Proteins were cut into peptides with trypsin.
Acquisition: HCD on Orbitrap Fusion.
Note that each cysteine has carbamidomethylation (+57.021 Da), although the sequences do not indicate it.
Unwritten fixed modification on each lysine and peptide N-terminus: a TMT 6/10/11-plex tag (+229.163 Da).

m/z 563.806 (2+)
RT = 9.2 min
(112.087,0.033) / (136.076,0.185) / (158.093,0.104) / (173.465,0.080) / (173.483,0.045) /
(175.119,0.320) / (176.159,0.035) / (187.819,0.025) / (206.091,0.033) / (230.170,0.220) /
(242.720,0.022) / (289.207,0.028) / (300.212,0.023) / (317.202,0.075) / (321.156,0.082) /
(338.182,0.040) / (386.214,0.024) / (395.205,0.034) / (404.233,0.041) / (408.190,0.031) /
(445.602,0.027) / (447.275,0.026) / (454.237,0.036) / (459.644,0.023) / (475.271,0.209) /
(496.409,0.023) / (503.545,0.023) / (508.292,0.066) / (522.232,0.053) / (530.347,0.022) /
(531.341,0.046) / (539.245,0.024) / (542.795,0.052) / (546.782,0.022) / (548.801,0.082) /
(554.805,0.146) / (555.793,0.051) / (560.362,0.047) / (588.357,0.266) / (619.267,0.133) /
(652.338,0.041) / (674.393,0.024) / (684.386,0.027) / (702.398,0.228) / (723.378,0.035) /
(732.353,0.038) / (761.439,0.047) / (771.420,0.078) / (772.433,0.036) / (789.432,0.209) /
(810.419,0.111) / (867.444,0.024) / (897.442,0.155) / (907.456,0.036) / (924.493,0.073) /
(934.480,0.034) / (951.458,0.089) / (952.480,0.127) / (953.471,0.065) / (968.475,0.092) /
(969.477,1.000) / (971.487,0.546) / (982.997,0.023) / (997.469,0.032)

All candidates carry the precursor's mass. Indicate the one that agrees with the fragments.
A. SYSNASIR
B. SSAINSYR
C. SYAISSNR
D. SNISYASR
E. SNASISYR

Choose B, SSAINSYR. Matched b and y ions stand at 4 for A, 10 for B, 4 for C, 4 for D and 7 for E.

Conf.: almost certain, 99%
Labelled peaks: 112.09 [Imm-R-NH3], 136.08 [Imm-Y], 158.09 [y1-NH3], 175.12 [y1], 230.17 [cleaved tag], 289.21 [a1], 317.20 [b1], 321.16 [y2-NH3], 338.18 [y2], 404.23 [b2], 408.19 [y3-NH3], 447.28 [a3], 475.27 [b3], 522.23 [y4-NH3], 554.81 [precursor-H2O++], 560.36 [a4], 588.36 [b4], 652.34 [y5], 684.39 [b5-H2O], 702.40 [b5], 723.38 [y6], 761.44 [a6], 771.42 [b6-H2O], 789.43 [b6], 934.48 [b7-H2O]